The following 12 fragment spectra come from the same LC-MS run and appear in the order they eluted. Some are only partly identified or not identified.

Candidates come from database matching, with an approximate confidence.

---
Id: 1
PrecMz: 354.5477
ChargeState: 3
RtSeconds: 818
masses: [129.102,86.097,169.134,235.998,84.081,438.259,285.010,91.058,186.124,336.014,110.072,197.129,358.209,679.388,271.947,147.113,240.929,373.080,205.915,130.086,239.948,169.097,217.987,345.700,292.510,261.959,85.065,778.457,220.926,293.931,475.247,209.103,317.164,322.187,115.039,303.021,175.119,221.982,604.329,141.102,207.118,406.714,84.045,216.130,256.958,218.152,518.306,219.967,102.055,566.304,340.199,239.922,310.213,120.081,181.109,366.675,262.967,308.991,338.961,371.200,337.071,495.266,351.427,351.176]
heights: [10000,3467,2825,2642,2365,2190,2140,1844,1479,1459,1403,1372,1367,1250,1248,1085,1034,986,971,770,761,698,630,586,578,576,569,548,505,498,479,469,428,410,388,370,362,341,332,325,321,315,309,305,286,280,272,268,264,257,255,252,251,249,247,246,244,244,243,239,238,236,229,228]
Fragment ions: 84.081 Imm-K-NH3 | 86.097 Imm-L/I | 110.072 Imm-H | 129.102 y(1)-H2O | 130.086 y(1)-NH3 | 147.113 y(1) | 169.097 b(2)-NH3 | 186.124 b(2) | 292.510 y(8)³⁺ | 310.213 internal PVL | 322.187 internal LAH | 340.199 y(6)²⁺ | 358.209 y(3) | 438.259 y(8)²⁺ | 495.266 y(4) | 518.306 internal PVLAH | 566.304 y(5) | 679.388 y(6) | 778.457 y(7)
Peptide call: GKPVLAHPNK via the M+1 peak
Confidence: 99%
Other candidates: none

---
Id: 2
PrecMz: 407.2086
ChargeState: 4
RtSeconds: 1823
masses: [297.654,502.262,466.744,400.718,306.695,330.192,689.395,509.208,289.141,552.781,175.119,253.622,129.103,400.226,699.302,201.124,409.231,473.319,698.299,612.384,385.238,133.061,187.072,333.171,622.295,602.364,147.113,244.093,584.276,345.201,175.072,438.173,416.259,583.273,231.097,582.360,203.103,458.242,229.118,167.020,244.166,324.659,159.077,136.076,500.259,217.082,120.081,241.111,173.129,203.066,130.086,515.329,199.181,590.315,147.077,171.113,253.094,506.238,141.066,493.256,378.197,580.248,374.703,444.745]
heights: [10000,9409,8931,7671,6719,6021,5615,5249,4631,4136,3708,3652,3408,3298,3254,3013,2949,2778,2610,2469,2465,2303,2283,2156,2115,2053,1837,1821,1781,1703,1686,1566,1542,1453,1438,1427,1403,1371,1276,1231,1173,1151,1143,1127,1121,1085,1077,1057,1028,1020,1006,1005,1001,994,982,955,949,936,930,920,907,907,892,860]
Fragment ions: 175.119 y(1) | 345.201 y(6)²⁺ | 400.226 y(7)-H2O²⁺ | 400.718 y(7)-NH3²⁺ | 409.231 y(7)²⁺ | 438.173 b(4) | 466.744 y(8)²⁺ | 473.319 y(4) | 493.256 y(9)-H2O²⁺ | 502.262 y(9)²⁺ | 509.208 b(5) | 602.364 y(5) | 622.295 b(6) | 689.395 y(6)
Peptide call: GQHDALADQSEGLKR via the M+1 peak
Confidence: 99%
Other candidates: none

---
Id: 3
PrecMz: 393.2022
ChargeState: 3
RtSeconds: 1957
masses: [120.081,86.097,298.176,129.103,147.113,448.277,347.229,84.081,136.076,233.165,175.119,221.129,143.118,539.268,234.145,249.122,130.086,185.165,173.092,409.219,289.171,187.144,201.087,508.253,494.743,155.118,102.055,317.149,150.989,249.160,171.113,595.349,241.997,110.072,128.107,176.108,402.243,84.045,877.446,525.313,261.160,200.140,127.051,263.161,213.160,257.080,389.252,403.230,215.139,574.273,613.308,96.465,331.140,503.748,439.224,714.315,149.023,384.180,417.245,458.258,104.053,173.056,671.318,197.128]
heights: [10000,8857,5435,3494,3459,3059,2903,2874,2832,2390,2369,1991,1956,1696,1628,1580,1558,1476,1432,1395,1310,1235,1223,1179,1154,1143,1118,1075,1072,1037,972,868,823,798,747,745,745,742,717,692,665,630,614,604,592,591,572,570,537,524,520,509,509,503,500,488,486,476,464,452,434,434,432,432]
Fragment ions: 84.045 Imm-E-H2O | 84.081 Imm-K-NH3 | 86.097 Imm-L/I | 102.055 Imm-E | 104.053 Imm-M | 129.103 y(1)-H2O | 130.086 y(1)-NH3 | 143.118 a(2) | 147.113 y(1) | 171.113 b(2) | 439.224 y(7)²⁺ | 494.743 y(8)-H2O²⁺ | 503.748 y(8)²⁺ | 539.268 y(9)²⁺ | 877.446 y(7)
Peptide call: VAEDMDKLQK via the M+1 peak
Confidence: 45%
Other candidates: none

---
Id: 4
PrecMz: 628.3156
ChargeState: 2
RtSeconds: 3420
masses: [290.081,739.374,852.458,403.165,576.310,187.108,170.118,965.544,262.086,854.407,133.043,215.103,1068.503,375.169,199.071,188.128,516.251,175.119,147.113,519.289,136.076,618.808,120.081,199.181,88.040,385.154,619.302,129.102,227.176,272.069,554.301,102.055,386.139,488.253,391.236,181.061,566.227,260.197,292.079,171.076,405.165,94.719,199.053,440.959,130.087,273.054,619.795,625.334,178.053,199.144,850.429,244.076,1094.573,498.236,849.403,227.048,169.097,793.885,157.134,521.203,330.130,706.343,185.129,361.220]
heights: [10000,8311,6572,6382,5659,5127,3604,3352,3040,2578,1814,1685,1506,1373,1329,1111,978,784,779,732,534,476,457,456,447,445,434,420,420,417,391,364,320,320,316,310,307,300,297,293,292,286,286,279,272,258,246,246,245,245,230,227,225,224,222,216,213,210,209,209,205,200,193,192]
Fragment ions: 102.055 Imm-E | 133.043 a(1) | 136.076 Imm-Y | 169.097 internal SV-H2O | 175.119 y(1) | 187.108 internal SV | 199.181 internal IL-CO | 227.176 internal IL | 262.086 a(2) | 272.069 b(2)-H2O | 290.081 b(2) | 361.220 y(3) | 375.169 a(3) | 385.154 b(3)-H2O | 403.165 b(3) | 488.253 a(4) | 498.236 b(4)-H2O | 516.251 b(4) | 519.289 y(5) | 576.310 y(6) | 618.808 parent-H2O²⁺ | 619.302 parent-NH3²⁺ | 739.374 y(7) | 852.458 y(8) | 965.544 y(9)
Peptide call: C(+57.02)EILYGGTSVR via the M+1 peak
Confidence: 99%
Other candidates: none

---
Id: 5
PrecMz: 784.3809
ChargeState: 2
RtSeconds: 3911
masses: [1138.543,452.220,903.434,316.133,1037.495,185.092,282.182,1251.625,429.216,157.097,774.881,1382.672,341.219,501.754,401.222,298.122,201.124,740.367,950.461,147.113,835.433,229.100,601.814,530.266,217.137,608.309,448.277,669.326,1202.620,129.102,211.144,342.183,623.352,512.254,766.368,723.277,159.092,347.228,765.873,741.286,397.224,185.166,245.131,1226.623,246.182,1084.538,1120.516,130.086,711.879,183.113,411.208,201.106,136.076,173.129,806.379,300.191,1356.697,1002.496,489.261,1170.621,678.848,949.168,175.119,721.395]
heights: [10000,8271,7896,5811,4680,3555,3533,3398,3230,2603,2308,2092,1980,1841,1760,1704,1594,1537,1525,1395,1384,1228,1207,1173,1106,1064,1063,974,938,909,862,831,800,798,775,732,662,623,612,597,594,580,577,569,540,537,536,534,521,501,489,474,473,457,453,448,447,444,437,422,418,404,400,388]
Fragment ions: 129.102 y(1)-H2O | 130.086 y(1)-NH3 | 147.113 y(1) | 157.097 a(2) | 173.129 internal TV-CO | 183.113 internal TV-H2O | 185.092 b(2) | 201.106 internal PM-CO | 201.124 internal TV | 217.137 internal ML-CO | 229.100 internal PM | 245.131 internal ML | 246.182 y(2) | 298.122 b(3)-H2O | 316.133 b(3) | 342.183 internal PML | 347.228 y(3) | 401.222 a(4) | 411.208 b(4)-H2O | 429.216 b(4) | 448.277 y(4) | 512.254 b(5)-H2O | 530.266 b(5) | 608.309 y(5) | 721.395 y(6) | 740.367 y(13)²⁺ | 774.881 parent-H2O²⁺ | 835.433 y(7) | 950.461 y(8) | 1037.495 y(9) | 1138.543 y(10) | 1251.625 y(11) | 1382.672 y(12)
Peptide call: SPMLTSDNLC(+57.02)TTVK via the M+1 peak
Confidence: 99%
Other candidates: none

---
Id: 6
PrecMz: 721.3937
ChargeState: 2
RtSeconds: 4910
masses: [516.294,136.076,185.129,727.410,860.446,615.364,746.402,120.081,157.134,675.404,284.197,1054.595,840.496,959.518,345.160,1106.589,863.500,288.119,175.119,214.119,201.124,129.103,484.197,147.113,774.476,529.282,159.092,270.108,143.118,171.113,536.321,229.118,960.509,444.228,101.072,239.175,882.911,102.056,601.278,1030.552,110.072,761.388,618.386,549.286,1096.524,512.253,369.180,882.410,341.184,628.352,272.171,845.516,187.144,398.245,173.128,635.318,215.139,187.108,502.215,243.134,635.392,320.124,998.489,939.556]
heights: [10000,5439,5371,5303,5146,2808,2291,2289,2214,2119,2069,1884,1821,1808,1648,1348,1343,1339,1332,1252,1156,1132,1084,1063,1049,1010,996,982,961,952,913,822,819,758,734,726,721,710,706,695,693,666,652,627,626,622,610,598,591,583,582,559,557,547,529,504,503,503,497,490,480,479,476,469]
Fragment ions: 101.072 Imm-Q | 102.056 a(1) | 175.119 y(1) | 270.108 b(3)-H2O | 288.119 b(3) | 369.180 b(4)-H2O | 484.197 b(5)-H2O | 502.215 b(5) | 601.278 b(6) | 727.410 y(6) | 840.496 y(7) | 939.556 y(8) | 1054.595 y(9)
Peptide call: ESAVDVIPQDVLR via the M+1 peak
Confidence: 99%
Other candidates: none

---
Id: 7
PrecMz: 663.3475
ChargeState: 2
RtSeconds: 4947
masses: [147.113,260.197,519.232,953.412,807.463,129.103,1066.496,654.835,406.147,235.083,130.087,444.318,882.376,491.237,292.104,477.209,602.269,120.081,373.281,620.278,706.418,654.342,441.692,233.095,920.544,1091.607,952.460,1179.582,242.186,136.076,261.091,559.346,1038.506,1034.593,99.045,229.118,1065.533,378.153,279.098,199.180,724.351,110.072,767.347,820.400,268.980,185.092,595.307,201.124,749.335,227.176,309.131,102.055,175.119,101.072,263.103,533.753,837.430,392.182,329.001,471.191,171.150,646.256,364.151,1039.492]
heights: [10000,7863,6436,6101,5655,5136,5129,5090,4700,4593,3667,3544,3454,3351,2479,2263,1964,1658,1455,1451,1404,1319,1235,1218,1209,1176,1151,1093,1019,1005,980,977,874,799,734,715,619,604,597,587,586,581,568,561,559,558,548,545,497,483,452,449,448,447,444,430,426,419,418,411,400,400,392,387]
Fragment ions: 110.072 Imm-H | 120.081 Imm-F | 129.103 y(1)-H2O | 130.087 y(1)-NH3 | 147.113 y(1) | 199.180 internal LL-CO | 227.176 internal LL | 235.083 b(2) | 242.186 y(2)-H2O | 260.197 y(2) | 263.103 internal FD | 292.104 b(3) | 364.151 internal TFD | 373.281 y(3) | 378.153 a(4) | 406.147 b(4) | 441.692 b(8)²⁺ | 444.318 y(4) | 477.209 b(9)²⁺ | 491.237 a(5) | 519.232 b(5) | 533.753 b(10)²⁺ | 559.346 y(5) | 602.269 b(6)-H2O | 620.278 b(6) | 654.342 parent-H2O²⁺ | 654.835 parent-NH3²⁺ | 706.418 y(6) | 749.335 b(7)-H2O | 767.347 b(7) | 807.463 y(7) | 882.376 b(8) | 920.544 y(8) | 953.412 b(9) | 1034.593 y(9) | 1038.506 a(10) | 1066.496 b(10) | 1091.607 y(10) | 1179.582 b(11)
Peptide call: HN(-17.03)GNITFDALLK
Confidence: 75%
Other candidates: none

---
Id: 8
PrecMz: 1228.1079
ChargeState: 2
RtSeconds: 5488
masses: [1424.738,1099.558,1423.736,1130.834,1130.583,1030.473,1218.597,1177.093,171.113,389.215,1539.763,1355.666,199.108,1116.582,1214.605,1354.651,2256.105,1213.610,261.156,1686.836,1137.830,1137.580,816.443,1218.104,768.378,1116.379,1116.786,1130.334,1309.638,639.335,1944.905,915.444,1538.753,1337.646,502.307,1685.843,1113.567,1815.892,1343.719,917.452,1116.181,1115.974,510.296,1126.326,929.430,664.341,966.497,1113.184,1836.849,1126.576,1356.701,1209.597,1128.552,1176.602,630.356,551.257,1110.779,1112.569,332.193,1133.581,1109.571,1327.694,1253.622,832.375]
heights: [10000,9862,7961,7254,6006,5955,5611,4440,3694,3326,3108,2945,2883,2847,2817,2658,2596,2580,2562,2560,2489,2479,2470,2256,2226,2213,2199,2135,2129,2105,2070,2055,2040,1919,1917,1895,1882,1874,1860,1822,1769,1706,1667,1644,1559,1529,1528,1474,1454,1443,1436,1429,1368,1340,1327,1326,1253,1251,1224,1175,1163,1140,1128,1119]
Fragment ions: 171.113 a(2) | 199.108 b(2) | 261.156 y(3) | 332.193 y(4) | 389.215 y(5) | 502.307 y(6) | 510.296 b(5) | 630.356 y(7) | 639.335 b(6) | 768.378 b(7) | 816.443 y(8) | 915.444 b(8) | 1030.473 b(9) | 1099.558 y(11) | 1176.602 y(22)²⁺ | 1177.093 y(22)²⁺ isotope | 1213.610 y(12) | 1214.605 y(12) isotope | 1218.104 parent-H2O²⁺ | 1218.597 parent-NH3²⁺ | 1309.638 y(13)-NH3 | 1337.646 b(12)-NH3 | 1354.651 b(12) | 1355.666 b(12) isotope | 1423.736 y(14) | 1424.738 y(14) isotope | 1538.753 y(15) | 1539.763 y(15) isotope | 1685.843 y(16) | 1686.836 y(16) isotope
Peptide call: TPPTLEEFDPLNPGEWQLGAGGK via the M+2 peak
Confidence: 99%
Other candidates: none

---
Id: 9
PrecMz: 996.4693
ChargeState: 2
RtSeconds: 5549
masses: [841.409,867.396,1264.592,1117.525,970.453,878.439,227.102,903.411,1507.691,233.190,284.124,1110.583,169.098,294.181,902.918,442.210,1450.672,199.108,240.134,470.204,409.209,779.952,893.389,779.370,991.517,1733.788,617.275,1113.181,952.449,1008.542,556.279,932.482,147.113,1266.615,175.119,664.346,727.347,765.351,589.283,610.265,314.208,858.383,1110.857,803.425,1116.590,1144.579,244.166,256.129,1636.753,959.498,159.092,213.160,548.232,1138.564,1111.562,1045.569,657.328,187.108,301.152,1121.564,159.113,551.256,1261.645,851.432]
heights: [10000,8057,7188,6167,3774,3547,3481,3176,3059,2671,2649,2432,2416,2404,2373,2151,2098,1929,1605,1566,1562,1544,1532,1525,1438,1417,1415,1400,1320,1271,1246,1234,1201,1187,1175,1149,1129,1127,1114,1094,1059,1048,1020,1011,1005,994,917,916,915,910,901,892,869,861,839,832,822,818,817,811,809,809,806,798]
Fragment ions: 147.113 y(1) | 159.092 Imm-W | 159.113 a(2) | 169.098 b(2)-H2O | 187.108 b(2) | 199.108 internal PE-CO | 227.102 internal PE | 240.134 b(3)-H2O | 256.129 internal SAP | 284.124 internal PEG | 294.181 y(2) | 409.209 y(3) | 470.204 internal PEGW | 556.279 y(4) | 610.265 internal WFFE | 617.275 internal PEGWF | 657.328 y(5) | 727.347 b(7) | 841.409 y(7) | 858.383 y(14)-H2O²⁺ | 867.396 y(14)²⁺ | 902.918 y(15)²⁺ | 952.449 y(8)-H2O | 970.453 y(8) | 1117.525 y(9) | 1264.592 y(10) | 1450.672 y(11) | 1507.691 y(12) | 1733.788 y(14)
Peptide call: VSAPEGWFFEPSTFDFK via the M+1 peak
Confidence: 99%
Other candidates: none

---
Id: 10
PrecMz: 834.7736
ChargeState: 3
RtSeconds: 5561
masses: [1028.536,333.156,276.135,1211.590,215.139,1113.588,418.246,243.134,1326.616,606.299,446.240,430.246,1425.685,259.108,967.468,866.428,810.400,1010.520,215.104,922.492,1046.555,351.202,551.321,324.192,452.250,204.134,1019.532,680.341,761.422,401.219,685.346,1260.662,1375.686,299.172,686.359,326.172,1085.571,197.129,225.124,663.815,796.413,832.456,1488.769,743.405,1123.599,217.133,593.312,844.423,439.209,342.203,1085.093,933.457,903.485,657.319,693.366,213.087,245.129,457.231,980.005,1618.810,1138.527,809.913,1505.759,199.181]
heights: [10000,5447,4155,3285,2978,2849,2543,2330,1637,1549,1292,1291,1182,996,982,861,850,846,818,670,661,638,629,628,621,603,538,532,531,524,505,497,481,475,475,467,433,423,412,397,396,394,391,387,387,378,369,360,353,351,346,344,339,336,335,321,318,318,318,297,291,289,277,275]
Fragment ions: 197.129 internal LT-H2O | 204.134 y(2) | 213.087 internal PD | 215.104 internal DV | 215.139 internal LT | 225.124 internal LE-H2O | 243.134 internal LE | 259.108 b(2)-NH3 | 276.135 b(2) | 299.172 internal QGI | 326.172 internal IPD | 333.156 b(3) | 342.203 internal DLL | 351.202 y(3) | 418.246 a(4) | 446.240 b(4) | 452.250 y(4) | 551.321 y(5) | 810.400 y(8) | 922.492 y(17)²⁺ | 980.005 y(18)²⁺ | 1010.520 y(10) | 1019.532 y(19)-H2O²⁺ | 1028.536 y(19)²⁺ | 1113.588 y(21)²⁺ | 1123.599 y(11) | 1260.662 y(12) | 1375.686 y(13) | 1488.769 y(14)
Peptide call: FQGIPDLLELDHLTVSGDVTFGK via the M+1 peak
Confidence: 99%
Other candidates: none

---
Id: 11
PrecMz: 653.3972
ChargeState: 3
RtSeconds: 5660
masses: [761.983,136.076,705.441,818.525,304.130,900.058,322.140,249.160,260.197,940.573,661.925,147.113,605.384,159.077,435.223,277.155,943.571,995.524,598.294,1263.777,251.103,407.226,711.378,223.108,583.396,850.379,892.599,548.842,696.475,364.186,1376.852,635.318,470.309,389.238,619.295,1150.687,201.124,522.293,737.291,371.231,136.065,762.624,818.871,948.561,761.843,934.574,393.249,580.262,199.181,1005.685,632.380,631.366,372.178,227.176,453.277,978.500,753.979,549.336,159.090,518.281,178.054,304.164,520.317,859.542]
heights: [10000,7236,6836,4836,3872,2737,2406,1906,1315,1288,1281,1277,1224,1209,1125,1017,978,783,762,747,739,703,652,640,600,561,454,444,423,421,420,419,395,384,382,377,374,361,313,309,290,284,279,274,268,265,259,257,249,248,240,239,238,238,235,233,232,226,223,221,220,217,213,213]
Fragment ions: 136.076 Imm-Y | 147.113 y(1) | 159.077 b(2) | 199.181 internal LL-CO | 201.124 internal LS | 223.108 internal SY-CO | 227.176 internal LL | 249.160 internal YL-CO | 251.103 internal SY | 260.197 y(2) | 277.155 internal YL | 304.130 b(3)-H2O | 322.140 b(3) | 364.186 internal SYL | 371.231 y(3)-H2O | 372.178 internal IEE | 389.238 y(3) | 407.226 a(4) | 435.223 b(4) | 470.309 internal SLLR | 518.281 y(4) | 548.842 y(9)²⁺ | 605.384 y(10)²⁺ | 631.366 y(5) | 661.925 y(11)²⁺ | 705.441 y(12)²⁺ | 761.983 y(13)²⁺ | 818.525 y(14)²⁺ | 900.058 y(15)²⁺ | 934.574 y(16)-H2O²⁺ | 940.573 y(8) | 943.571 y(16)²⁺
Peptide call: ASYLLSLLRPVIIEELK via the M+1 peak
Confidence: 99%
Other candidates: none

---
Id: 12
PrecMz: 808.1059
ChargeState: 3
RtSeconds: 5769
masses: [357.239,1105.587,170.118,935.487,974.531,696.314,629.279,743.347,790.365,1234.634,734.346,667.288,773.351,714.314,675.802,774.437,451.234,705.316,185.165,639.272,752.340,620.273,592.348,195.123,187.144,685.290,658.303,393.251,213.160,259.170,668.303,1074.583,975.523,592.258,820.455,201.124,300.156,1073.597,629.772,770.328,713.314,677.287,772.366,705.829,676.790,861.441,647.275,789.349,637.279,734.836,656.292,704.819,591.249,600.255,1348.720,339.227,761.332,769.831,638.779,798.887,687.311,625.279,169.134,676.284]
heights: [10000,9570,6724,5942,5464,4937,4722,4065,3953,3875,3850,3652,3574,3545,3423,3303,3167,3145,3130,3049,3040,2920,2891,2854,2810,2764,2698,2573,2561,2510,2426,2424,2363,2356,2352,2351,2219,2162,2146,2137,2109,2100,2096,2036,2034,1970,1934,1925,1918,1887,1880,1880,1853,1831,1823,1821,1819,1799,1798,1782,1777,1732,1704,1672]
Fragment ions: 185.165 a(2) | 213.160 b(2) | 300.156 internal VAE | 393.251 y(3) | 592.348 y(5) | 774.437 b(7) | 820.455 y(7) | 935.487 y(8) | 974.531 b(9) | 1073.597 b(10) | 1105.587 y(10) | 1234.634 y(11)
Peptide call: VLDYLAVAEVIEGIDDLAQFVK via the M+2 peak
Confidence: 90%
Other candidates: none

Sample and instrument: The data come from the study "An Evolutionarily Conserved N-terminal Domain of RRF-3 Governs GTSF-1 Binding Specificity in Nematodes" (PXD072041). Species in the dataset: Caenorhabditis briggsae and Pristionchus pacificus. The sample: material: whole animals (gravid adults); genotype: wild type; treatment: IgG control (rabbit IgG); time: adult; extract: immunoprecipitation. Proteolysis was carried out with trypsin. Instrument and fragmentation method: Q Exactive Plus, HCD.